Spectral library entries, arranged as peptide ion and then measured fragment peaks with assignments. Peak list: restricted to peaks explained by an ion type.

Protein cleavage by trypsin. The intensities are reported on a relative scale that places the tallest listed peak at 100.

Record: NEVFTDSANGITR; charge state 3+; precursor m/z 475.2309
102.056	14 "imm. E"
120.081	100 "imm. F"
131.082	18 "int(SA-CO)"
158.093	17 "y1-NH3"
159.076	21 "int(SA)"
175.119	53 "y1"
216.098	45 "a2"
219.149	23 "int(VF-CO)"
221.129	8 "int(FT-CO)"
226.082	28 "b2-H2O"
244.093	71 "b2"
247.144	8 "int(VF)"
249.122	13 "int(FT)"
259.141	18 "y2-NH3"
276.167	65 "y2"
343.161	72 "b3"
389.248	18 "y3"
446.271	71 "y4"
490.229	14 "b4"
543.289	44 "y5-NH3"
560.315	96 "y5"
614.322	17 "y6-NH3"
631.351	19 "y6"
701.358	13 "y7-NH3"
718.382	15 "y7"
P(correct): 99%